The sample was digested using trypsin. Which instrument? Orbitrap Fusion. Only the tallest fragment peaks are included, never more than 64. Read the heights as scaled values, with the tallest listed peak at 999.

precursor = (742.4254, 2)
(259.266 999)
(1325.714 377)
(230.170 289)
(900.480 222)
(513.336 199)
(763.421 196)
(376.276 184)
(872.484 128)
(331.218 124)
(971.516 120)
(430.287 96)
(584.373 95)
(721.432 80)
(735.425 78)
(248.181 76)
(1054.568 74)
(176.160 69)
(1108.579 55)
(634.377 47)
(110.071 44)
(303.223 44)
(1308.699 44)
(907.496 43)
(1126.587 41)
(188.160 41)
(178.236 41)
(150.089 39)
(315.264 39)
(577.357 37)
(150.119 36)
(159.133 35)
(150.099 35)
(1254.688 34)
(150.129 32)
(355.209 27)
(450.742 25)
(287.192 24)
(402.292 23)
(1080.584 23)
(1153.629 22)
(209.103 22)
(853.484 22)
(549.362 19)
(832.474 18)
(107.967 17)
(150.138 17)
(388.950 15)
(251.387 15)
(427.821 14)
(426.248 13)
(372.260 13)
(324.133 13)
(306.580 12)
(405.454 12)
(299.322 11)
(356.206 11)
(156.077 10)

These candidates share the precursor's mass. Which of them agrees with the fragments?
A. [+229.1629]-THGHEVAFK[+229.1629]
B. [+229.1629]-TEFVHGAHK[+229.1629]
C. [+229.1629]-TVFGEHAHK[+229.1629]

C, that is, [+229.1629]-TVFGEHAHK[+229.1629]. Matched b and y ions by option: 4 for A, 9 for B and 16 for C.

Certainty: near certain
Peak labels:
110.071: immonium H
230.170: intact tag
303.223: a_1
324.133: internal-GEH
331.218: b_1
376.276: y_1
402.292: a_2
430.287: b_2
450.742: b_6++
513.336: y_2
549.362: a_3
577.357: b_3
584.373: y_3
634.377: b_4
721.432: y_4
735.425: a_5
763.421: b_5
872.484: a_6
900.480: b_6
907.496: y_6
971.516: b_7
1054.568: y_7
1080.584: a_8
1108.579: b_8
1153.629: y_8